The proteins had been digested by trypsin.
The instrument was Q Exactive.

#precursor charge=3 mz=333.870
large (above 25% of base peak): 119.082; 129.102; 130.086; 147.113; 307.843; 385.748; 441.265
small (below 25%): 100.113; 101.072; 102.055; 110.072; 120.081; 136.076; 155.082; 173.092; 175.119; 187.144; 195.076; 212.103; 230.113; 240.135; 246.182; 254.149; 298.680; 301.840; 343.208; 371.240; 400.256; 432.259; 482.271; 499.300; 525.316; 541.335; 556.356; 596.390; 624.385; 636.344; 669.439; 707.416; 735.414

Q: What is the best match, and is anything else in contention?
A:
  TQTLRPGVK 99%

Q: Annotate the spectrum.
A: {"y(1)-18": 129.102, "y(1)": 147.113, "y(1)-17": 130.086, "y(7)^2": 385.748, "y(8)-17^2": 441.265, "b(2)": 230.113, "y(4)": 400.256, "imm Q": 101.072, "internal QTLR": 499.300, "y(5)": 556.356, "b(2)-18": 212.103, "y(6)": 669.439, "y(2)": 246.182, "internal TLR": 371.240, "internal PGV": 254.149}